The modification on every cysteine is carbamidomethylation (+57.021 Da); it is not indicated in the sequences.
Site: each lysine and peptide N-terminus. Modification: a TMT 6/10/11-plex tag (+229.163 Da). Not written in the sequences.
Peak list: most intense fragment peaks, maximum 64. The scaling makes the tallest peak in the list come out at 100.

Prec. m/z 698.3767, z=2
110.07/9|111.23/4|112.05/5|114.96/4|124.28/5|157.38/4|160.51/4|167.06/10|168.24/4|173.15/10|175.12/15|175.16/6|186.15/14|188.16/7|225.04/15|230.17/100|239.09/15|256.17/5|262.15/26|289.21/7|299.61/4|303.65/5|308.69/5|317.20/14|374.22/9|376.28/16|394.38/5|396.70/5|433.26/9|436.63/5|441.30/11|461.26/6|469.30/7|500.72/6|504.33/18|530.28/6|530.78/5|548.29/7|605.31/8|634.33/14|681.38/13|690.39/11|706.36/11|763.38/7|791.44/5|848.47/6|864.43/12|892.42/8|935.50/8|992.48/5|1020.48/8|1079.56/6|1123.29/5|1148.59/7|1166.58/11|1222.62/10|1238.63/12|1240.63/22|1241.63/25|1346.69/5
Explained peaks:
ion	m/z
y1	376.28
y2	504.33
y4	690.39
y6	848.47
y7	935.50
y9	1079.56
b1	317.20
b2	374.22
b3	461.26
b4	548.29
b5	605.31
b6	706.36
b7	763.38
b8	892.42
b9	1020.48
b4-H2O	530.28
a1	289.21
a3	433.26
a8	864.43
a9	992.48
cleaved tag	230.17
What it could be: {"SGSSGTGEQK": 0.99}
Elemental formula: C51[13C]8H100N14[15N]2O22; Monoisotopic mass: 1394.7407 Da; Precursor error: -1.3 ppm; Matched intensity: 45%; Backbone bonds with an ion: 9 of 9; From protein: Stress-70 protein, mitochondrial (HSPA9, P38646); Location: 662-671; Protein's organism: Homo sapiens

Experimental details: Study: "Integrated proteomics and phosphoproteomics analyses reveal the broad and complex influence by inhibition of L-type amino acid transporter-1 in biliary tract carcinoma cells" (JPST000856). The material is from Homo sapiens. Recorded for this sample: strain: HuCCT1; material: biliary tract cancer cells; extract: whole proteome. Proteins were digested with trypsin. What were the spectra measured on? Q Exactive.